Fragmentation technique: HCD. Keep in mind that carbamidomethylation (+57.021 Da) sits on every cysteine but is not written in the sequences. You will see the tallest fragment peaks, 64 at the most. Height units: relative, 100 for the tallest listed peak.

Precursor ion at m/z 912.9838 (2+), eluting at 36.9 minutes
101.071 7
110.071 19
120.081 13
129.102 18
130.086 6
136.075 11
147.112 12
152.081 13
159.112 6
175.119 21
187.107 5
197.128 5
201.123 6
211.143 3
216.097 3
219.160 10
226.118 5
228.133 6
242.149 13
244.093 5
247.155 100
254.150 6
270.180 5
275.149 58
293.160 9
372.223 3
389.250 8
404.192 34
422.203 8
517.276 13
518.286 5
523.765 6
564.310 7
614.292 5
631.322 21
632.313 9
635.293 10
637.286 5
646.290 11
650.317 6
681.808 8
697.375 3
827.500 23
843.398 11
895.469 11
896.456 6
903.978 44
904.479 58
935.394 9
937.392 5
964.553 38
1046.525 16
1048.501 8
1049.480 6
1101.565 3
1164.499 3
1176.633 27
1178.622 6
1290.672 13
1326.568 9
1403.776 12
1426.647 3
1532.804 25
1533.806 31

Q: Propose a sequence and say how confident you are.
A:
  [Acetyl]-HLEINPDHPIVETLR - near certain

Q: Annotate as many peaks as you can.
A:
ion	m/z
H immonium	110.07
a(1)	152.08
y(1)	175.12
int(PI)	211.14
int(IN)	228.13
b(2)-H2O	275.15
b(2)	293.16
y(3)-NH3	372.22
y(3)	389.25
b(3)-H2O	404.19
b(3)	422.20
b(4)-H2O	517.28
y(4)	518.29
b(5)-H2O	631.32
y(7)	827.50
b(7)-H2O	843.40
prec-H2O^2	903.98
prec-H2O^2 iso1	904.48
y(8)	964.55
y(10)	1176.63
y(11)	1290.67
y(13)	1532.80
y(13) iso1	1533.81

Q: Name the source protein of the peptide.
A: Heat shock protein HSP 90-beta (HSP90AB1, P08238), residues 625 to 639.